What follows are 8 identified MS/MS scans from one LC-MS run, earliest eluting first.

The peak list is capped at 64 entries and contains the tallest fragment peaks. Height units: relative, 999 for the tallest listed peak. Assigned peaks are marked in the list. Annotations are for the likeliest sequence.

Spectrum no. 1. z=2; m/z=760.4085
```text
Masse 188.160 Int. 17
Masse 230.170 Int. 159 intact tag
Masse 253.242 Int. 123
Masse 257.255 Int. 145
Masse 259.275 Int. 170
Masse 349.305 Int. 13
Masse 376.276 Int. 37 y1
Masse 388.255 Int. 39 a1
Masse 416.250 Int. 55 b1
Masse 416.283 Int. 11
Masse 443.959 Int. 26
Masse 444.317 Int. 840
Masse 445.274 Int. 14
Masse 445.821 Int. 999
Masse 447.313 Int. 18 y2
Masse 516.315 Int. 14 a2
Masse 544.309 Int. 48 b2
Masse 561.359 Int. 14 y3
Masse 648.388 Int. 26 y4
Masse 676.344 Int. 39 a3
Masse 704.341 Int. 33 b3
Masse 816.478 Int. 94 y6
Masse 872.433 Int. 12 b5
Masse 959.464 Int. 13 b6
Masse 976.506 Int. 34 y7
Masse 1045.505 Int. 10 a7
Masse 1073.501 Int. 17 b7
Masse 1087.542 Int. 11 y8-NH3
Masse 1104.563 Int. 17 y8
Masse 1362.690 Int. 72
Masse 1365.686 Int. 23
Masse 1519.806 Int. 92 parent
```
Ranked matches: {"(+229.16)-WQC(+57.02)PASNAK(+229.16)": "99%"}
Bond coverage: 7 of 8

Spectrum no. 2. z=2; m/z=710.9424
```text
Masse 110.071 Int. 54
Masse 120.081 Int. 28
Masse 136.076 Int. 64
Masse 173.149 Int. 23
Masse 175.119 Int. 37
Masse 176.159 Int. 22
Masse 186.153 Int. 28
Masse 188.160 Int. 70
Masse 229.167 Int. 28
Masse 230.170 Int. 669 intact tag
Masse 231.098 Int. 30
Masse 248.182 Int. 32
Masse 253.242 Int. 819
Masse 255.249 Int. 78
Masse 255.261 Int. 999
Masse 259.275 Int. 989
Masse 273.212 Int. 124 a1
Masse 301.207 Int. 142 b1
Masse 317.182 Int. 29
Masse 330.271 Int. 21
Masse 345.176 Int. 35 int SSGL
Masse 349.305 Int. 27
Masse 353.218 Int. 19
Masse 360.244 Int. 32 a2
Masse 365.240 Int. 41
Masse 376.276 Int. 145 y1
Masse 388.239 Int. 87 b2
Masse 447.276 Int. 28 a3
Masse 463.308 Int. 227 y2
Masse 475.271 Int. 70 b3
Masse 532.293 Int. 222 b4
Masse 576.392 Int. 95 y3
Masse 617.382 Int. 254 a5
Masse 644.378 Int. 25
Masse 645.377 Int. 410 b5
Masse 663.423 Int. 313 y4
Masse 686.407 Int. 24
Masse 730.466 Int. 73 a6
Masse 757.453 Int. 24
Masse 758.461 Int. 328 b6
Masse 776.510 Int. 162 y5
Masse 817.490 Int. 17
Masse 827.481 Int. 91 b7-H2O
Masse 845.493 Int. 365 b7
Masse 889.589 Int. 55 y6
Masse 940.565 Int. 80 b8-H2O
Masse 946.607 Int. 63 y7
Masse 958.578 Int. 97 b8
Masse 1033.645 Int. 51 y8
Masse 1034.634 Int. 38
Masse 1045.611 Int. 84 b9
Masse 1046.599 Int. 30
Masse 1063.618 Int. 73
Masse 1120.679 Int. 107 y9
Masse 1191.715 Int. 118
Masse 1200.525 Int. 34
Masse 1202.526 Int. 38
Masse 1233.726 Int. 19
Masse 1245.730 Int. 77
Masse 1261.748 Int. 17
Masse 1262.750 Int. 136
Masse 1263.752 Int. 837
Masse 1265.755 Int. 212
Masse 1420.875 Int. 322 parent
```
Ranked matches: {"(+229.16)-ASSGLISISK(+229.16)": "99%"}
Bond coverage: 9 of 9

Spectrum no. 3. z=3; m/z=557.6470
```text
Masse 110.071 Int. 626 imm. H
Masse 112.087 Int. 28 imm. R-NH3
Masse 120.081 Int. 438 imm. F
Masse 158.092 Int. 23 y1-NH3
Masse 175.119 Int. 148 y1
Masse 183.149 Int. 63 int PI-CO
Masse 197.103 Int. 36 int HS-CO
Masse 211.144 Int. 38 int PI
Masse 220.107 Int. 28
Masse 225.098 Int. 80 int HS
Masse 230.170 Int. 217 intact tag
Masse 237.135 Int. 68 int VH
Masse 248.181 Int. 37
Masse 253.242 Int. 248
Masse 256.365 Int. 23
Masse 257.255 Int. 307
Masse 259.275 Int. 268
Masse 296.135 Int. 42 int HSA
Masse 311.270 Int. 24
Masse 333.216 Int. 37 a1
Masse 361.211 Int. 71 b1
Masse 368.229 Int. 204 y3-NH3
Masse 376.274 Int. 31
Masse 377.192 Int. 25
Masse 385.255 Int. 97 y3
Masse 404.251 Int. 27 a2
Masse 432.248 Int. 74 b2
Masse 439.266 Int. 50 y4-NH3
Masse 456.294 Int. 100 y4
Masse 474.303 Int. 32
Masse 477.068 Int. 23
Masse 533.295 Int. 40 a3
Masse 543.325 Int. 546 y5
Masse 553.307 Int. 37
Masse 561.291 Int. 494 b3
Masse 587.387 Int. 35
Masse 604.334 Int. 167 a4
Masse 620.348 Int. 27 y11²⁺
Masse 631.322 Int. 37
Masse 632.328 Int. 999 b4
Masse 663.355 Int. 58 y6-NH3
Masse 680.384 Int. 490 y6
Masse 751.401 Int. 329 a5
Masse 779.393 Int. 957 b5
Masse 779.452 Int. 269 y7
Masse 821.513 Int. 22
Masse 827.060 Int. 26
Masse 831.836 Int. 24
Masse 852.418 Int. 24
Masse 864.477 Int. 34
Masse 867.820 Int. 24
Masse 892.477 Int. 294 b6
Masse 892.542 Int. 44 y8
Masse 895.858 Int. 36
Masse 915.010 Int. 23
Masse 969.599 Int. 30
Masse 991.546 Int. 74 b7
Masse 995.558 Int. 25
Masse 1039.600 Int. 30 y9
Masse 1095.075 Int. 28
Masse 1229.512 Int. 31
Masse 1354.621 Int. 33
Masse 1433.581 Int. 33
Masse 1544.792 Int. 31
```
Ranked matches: {"(+229.16)-MAEAFIVHSAPIR": "99%"}
Bond coverage: 11 of 12

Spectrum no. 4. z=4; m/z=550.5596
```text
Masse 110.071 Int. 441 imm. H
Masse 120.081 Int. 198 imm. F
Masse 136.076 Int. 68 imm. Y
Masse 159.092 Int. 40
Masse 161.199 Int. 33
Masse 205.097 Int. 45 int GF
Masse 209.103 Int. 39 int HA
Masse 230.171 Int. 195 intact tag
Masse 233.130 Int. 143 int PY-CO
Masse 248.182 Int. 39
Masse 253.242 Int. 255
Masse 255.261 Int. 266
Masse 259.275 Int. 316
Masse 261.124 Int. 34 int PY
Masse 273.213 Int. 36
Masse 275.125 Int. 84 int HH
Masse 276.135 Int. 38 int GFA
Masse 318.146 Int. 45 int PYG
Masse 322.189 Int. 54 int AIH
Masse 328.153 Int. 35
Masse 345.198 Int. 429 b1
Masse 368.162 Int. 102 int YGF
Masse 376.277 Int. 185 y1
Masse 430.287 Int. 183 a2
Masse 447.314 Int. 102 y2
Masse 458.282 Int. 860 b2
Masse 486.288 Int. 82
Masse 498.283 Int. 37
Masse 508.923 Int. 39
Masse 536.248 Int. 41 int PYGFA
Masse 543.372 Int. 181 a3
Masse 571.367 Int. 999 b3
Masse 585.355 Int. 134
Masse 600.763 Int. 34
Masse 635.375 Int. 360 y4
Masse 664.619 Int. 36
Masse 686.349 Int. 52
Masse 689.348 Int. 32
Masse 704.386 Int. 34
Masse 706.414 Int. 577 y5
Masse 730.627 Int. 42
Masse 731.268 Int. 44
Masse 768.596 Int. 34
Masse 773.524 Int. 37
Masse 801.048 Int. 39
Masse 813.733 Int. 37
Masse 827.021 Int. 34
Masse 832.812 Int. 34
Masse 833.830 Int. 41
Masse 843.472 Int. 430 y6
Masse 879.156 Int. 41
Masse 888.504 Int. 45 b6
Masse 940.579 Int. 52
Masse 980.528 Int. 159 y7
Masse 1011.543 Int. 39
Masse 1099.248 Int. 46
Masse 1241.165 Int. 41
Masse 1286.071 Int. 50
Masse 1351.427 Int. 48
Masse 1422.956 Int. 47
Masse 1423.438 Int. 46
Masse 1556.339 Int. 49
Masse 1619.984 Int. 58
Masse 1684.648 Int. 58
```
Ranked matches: {"(+229.16)-DLLPYGFAIHHAGMAK(+229.16)": "99%"}
Bond coverage: 10 of 15

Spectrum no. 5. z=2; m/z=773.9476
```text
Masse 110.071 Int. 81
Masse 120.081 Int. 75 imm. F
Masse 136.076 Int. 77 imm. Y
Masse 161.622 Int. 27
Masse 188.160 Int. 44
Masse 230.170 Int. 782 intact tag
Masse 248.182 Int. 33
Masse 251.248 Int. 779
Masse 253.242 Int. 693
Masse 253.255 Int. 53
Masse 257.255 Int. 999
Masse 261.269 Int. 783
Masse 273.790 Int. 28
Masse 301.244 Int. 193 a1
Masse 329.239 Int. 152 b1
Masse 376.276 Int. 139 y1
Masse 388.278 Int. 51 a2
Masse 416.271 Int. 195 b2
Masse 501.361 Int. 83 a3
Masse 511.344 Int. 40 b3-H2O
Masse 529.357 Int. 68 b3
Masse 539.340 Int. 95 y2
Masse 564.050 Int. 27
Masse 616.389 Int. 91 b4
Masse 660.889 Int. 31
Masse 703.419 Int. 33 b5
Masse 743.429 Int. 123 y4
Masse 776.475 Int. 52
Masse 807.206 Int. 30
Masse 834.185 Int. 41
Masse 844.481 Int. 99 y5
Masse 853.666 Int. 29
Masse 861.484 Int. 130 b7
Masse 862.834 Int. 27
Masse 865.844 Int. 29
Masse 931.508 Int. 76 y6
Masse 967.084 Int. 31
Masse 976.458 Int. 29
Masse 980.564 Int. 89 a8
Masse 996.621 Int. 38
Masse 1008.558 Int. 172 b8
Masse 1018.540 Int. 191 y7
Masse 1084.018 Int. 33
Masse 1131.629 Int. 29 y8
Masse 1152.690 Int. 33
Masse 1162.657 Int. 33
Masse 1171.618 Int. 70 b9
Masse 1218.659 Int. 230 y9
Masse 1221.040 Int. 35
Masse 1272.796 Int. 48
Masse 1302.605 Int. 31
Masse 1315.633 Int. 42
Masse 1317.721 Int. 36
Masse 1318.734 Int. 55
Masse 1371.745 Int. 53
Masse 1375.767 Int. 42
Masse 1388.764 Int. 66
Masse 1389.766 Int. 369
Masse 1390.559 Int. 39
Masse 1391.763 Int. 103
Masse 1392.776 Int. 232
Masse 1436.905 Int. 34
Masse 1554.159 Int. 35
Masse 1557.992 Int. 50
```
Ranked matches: {"(+229.16)-VSLSSTGFYK(+229.16)": "99%"}
Bond coverage: 9 of 9

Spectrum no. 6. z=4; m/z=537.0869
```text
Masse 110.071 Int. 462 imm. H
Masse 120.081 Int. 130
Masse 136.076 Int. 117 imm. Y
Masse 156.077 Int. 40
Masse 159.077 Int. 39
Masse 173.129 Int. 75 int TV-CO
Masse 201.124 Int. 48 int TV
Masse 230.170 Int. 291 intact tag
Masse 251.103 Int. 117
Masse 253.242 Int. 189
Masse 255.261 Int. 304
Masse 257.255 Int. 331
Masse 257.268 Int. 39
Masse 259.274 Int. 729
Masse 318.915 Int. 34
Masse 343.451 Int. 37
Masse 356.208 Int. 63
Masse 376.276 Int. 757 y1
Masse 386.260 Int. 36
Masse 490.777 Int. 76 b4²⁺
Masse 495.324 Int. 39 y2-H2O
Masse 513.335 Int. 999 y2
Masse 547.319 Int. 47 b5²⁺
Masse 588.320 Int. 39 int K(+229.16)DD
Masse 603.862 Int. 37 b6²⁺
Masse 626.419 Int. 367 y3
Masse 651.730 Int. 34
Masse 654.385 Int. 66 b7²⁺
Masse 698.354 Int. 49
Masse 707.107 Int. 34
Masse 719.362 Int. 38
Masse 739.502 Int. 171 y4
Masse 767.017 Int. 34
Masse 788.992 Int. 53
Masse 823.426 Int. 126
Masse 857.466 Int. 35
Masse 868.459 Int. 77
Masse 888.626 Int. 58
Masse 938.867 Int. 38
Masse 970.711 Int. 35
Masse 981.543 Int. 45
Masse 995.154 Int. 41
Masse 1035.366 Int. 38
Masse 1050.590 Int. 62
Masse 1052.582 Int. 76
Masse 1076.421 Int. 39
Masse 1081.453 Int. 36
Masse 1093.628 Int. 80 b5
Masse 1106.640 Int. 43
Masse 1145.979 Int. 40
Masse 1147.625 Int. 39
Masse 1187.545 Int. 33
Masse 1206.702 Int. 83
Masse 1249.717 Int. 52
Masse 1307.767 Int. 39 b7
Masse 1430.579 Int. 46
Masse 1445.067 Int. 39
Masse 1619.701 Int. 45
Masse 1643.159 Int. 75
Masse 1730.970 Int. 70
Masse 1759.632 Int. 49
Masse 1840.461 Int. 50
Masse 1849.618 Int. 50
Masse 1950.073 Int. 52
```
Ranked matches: {"(+229.16)-YK(+229.16)DDLITVLLHK(+229.16)": "99%"}
Bond coverage: 8 of 11

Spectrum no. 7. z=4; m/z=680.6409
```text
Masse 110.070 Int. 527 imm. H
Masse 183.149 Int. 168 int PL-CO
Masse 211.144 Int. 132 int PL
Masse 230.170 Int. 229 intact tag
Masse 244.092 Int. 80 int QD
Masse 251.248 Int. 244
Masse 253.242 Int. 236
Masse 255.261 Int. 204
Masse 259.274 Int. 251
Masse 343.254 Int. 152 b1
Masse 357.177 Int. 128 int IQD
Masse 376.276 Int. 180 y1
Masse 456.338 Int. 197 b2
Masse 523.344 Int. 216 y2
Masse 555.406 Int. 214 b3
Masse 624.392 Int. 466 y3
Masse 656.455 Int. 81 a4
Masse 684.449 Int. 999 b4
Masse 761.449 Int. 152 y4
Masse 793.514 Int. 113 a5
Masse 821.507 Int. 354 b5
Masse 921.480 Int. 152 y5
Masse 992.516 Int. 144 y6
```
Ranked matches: {"(+229.16)-ILVEHPLIQDIVQAC(+57.02)HTFK(+229.16)": "99%"}
Bond coverage: 11 of 18

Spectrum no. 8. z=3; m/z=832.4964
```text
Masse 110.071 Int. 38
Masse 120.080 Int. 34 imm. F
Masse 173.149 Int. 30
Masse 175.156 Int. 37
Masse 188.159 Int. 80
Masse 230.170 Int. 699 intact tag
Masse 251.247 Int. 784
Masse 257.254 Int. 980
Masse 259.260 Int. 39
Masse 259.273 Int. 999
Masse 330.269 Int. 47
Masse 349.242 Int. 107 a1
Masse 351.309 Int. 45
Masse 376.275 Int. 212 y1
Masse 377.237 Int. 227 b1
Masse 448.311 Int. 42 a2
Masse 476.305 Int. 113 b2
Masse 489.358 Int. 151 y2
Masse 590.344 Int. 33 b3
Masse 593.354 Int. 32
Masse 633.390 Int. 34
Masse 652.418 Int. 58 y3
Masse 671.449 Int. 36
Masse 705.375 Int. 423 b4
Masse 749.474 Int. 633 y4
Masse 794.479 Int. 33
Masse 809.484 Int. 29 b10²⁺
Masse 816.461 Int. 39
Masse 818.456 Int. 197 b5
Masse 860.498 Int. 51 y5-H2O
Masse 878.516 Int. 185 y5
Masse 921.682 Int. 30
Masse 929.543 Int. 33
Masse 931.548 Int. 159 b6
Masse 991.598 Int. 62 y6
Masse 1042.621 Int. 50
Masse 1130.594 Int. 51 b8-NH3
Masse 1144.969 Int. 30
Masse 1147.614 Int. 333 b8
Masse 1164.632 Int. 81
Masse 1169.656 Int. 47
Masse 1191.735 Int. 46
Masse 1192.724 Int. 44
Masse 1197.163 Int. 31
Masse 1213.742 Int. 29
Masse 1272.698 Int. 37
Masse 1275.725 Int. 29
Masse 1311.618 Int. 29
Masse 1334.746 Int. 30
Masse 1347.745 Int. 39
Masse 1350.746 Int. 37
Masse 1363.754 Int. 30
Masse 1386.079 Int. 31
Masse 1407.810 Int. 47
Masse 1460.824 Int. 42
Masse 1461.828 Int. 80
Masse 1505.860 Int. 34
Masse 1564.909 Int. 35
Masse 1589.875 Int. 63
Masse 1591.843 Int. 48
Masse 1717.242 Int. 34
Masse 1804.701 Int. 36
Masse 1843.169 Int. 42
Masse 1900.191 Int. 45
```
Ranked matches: {"(+229.16)-FVNDLLTDK(+229.16)LEPYLK(+229.16)": "99%"}
Bond coverage: 13 of 14

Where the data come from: Sample origin: Mytilus galloprovincialis. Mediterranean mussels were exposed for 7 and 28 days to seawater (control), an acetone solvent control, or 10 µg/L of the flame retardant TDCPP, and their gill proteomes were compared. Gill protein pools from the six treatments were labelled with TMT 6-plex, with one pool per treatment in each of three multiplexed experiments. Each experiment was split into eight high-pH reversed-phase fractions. The sample: run type: fraction series; material: gills; mixed conditions: control, solvent control (acetone) and TDCPP 10 µg/L at 7 and 28 days; extract: high pH reversed-phase peptide fraction; fraction: fraction 7. Proteolysis: trypsin. For these measurements the instrument was LTQ Orbitrap Elite.